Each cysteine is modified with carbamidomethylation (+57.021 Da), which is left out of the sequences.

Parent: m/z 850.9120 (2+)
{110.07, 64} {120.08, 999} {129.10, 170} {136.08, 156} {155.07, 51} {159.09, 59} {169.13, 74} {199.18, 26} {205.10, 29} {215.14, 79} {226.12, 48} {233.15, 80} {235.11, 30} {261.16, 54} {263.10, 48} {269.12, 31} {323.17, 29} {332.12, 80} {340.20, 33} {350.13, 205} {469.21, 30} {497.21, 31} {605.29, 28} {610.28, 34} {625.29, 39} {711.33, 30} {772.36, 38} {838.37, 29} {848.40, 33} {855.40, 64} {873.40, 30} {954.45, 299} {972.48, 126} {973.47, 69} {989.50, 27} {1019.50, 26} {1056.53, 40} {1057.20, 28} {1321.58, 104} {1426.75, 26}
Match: NGPVEGAFTVFSDFLT
Reliability: probable, 90%
PTMs: none
Elemental formula: C79H113N17O25
Explained intensity: 67%
Cleavages seen: 7 of 15
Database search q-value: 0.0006
Organism: Mus musculus
Precursor neutral mass: 1699.809 Da
Matched peaks:
  120.08 imm. F
  215.14 y2-H2O
  233.15 y2
  235.11 int FS
  261.16 int FL
  263.10 int DF
  269.12 b3
  332.12 int FSD-H2O
  350.13 int FSD
  625.29 b7
  711.33 y6-H2O
  772.36 b8
  855.40 b9-H2O
  873.40 b9
  954.45 b10-H2O
  972.48 b10
  1321.58 b13

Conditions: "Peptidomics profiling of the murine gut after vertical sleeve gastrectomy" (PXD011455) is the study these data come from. Derived from Mus musculus. Data were acquired on peptides that had not been treated with a protease. The experiment used Q Exactive as its mass spectrometer.